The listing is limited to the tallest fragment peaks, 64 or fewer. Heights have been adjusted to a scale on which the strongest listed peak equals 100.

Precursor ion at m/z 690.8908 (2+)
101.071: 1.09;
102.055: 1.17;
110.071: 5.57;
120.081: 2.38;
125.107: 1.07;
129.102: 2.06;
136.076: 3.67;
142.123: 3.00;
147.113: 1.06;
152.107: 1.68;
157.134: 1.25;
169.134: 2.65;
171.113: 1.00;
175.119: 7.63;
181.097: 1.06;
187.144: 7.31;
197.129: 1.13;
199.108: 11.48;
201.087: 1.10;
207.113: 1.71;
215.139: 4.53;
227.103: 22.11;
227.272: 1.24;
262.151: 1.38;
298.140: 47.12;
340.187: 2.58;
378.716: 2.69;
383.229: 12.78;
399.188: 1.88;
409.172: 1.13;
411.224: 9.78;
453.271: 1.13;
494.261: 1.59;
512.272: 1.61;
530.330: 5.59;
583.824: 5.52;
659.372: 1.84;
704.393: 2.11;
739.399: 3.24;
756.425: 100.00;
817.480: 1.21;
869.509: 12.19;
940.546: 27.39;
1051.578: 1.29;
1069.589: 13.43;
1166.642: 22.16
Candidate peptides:
#1 LTPEAIPELLER - 99%
Calculated mass: 1379.7660 Da
Precursor error: +0.7 ppm
Matched intensity: 88%
Measured neutral mass: 1379.767 Da
Residues whose order the peaks leave open: L1-T2, L9-E11
Fragment matches:
175.119  y1+
530.330  y4+
659.372  y5+
756.425  y6+
378.716  y6++
869.509  y7+
940.546  y8+
1069.589  y9+
1166.642  y10+
583.824  y10++
215.139  b2+
512.272  b5+
739.399  y6-NH3+
1051.578  y9-H2O+
197.129  b2-H2O+
494.261  b5-H2O+
704.393  b7-H2O+
187.144  a2+
171.113  int. TP-CO
181.097  int. TP-H2O
199.108  int. TP
201.087  int. EA
227.103  int. PE
298.140  int. PEA
340.187  int. IPE
399.188  int. TPEA
411.224  int. PEAI
453.271  int. IPEL
102.055  E immonium

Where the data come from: Proteins were cut into peptides with trypsin. Fragmentation mode: HCD.